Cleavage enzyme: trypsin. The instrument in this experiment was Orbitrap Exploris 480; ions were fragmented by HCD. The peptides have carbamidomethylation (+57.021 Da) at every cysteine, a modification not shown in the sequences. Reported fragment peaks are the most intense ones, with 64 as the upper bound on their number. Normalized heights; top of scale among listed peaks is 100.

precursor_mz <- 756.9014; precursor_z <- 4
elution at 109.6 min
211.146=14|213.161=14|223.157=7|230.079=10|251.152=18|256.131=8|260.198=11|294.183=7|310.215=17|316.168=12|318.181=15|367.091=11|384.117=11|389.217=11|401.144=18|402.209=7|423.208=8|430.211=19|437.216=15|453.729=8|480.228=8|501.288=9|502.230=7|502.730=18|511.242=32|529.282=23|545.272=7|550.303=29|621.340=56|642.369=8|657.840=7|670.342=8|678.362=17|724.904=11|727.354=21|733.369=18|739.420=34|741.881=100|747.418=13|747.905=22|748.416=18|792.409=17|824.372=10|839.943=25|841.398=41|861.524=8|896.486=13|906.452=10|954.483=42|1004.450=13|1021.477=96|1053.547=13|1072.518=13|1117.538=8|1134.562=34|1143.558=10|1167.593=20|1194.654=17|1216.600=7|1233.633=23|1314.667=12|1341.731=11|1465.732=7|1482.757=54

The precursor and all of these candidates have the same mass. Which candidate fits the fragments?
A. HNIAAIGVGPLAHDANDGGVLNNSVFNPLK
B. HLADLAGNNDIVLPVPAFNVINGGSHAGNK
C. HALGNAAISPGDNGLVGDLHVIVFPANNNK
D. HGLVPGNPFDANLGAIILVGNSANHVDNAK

The answer is HLADLAGNNDIVLPVPAFNVINGGSHAGNK, option B. Matched b and y ions stand at 1 for A, 25 for B, 2 for C and 1 for D.

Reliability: very strong, 99%
Assignments: y15^2+ (741.881) | b10 (1021.477) | b6 (621.340) | y15 (1482.757) | y10 (954.483) | y9 (841.398) | b11 (1134.562) | b10^2+ (511.242) | b5 (550.303) | y17^2+ (839.943) | b12 (1233.633) | int PAFNV (529.282) | y8 (727.354) | y12 (1167.593) | int PAFN (430.211) | int GNND (401.144) | y15-17^2+ (733.369) | b10-17^2+ (502.730) | b2 (251.152) | int VLP (310.215) | b7 (678.362) | b8 (792.409) | b4 (437.216) | y3 (318.181) | int LP (211.146) | int IV (213.161) | b10-17 (1004.450) | y18^2+ (896.486) | y11 (1053.547) | int PAF (316.168) | y13 (1314.667) | y4 (389.217) | y9-17 (824.372) | int ND (230.079) | b9 (906.452) | b9^2+ (453.729) | b11-17 (1117.538) | int PAFNVI (642.369) | b12-17 (1216.600) | int PVP (294.183) | y13^2+ (657.840) | a2 (223.157) | y15-17 (1465.732)